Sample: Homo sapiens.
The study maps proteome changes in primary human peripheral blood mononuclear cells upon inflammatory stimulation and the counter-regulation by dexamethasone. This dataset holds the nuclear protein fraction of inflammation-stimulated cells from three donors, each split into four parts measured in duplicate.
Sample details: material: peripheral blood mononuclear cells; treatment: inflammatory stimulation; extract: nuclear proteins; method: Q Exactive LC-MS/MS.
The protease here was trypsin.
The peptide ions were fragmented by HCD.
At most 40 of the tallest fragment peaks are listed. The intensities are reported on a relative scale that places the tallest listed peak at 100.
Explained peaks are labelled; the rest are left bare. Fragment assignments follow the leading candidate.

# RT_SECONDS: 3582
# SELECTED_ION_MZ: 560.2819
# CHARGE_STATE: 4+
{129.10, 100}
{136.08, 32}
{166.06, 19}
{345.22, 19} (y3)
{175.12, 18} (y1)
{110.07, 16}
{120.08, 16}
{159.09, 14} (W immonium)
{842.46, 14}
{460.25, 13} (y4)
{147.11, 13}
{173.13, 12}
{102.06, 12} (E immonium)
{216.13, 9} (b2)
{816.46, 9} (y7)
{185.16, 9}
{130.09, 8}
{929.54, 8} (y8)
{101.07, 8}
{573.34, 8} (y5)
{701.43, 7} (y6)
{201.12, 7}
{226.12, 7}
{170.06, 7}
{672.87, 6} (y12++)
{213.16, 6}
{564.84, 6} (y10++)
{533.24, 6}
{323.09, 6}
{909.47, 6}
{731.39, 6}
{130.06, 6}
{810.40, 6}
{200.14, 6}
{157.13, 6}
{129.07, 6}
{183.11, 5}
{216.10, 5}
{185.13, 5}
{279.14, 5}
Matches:
  SKWEM(ox)DTSEAKLDKLDGLR [confident]
Chemical formula: C95H156N26O34S
Monoisotopic mass: 2237.0998 Da
Matched intensity: 27%
Bonds covered: 10 of 18
Taxon: Homo sapiens
Observed mass: 2237.098 Da
Order taken from the database: S1-K2, W3-T7, S8-E9, A10-K11, G17-L18